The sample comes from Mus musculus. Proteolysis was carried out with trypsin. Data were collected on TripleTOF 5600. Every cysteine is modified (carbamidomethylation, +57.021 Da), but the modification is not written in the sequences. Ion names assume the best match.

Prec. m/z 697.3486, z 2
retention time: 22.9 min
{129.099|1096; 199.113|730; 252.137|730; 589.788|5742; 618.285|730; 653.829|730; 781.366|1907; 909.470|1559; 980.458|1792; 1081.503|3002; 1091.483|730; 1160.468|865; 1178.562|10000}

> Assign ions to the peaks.
y5 781.366
y7 +AQ 980.458
y8 +T 1081.503
y9 +P 1178.562
y9(2+) 589.788
y10(2+) +K 653.829

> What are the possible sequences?
  SKPTAQYQWER: 0.99

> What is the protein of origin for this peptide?
Endothelial cell-selective adhesion molecule (Esam, Q925F2), residues 182 to 192.

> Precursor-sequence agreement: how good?
+2.9 ppm, based on a calculated m/z of 697.3466.

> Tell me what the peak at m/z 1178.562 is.
The ion at m/z 1178.562 is y9, corresponding to the last 9 residues (PTAQYQWER), charge 1+.

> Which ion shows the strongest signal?
You are looking at y9 at m/z 1178.562, which corresponds to the last 9 residues (PTAQYQWER), charge 1+.